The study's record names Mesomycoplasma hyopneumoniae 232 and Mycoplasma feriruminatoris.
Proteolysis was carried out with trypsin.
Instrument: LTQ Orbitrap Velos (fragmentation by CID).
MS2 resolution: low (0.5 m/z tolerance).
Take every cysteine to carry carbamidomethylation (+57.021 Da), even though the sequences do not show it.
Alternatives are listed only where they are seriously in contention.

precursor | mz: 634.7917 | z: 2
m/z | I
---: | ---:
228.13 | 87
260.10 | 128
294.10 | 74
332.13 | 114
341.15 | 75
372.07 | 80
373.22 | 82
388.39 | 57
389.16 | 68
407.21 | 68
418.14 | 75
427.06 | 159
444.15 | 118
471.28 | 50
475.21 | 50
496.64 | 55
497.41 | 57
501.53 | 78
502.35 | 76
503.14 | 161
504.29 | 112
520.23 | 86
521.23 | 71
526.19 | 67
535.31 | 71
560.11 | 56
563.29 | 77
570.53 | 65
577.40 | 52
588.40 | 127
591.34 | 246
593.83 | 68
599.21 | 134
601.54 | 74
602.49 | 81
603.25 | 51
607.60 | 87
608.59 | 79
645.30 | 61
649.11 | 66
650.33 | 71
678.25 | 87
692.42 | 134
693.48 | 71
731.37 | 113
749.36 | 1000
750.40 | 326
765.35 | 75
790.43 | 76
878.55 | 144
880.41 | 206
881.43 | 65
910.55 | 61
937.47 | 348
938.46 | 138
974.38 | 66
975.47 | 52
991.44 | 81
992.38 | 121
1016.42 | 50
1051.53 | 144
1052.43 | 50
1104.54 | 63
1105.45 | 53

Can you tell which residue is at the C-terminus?
Lysine, i.e. K.

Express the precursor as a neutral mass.
1267.569 Da, where the mass equals 2 times (m/z − 1.00728).

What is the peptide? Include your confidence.
CGNGMGTSMIIK
ID confidence: 99%
Competing matches: none

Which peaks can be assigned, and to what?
{"260.10": "y2", "332.13": "b3", "372.07": "b4-NH3", "373.22": "y3", "389.16": "b4", "503.14": "b5-NH3", "504.29": "y4", "520.23": "b5", "560.11": "b6-NH3", "591.34": "y5", "678.25": "b7", "692.42": "y6", "693.48": "y6 isotope", "731.37": "y7-H2O", "749.36": "y7", "750.40": "y7 isotope", "765.35": "b8", "880.41": "y8", "881.43": "y8 isotope", "937.47": "y9", "938.46": "y9 isotope", "991.44": "b10-H2O", "992.38": "b10-NH3", "1051.53": "y10", "1052.43": "y10 isotope", "1104.54": "b11-H2O"}

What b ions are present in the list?
b3, b4, b5, b7 and b8.

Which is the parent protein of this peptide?
Pentitol phosphotransferase enzyme II, B component (sgaB, Q600R7, Mesomycoplasma hyopneumoniae), residues 9 to 20.

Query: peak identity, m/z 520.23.
The ion at m/z 520.23 is b5, corresponding to the first 5 residues (CGNGM), charge 1+.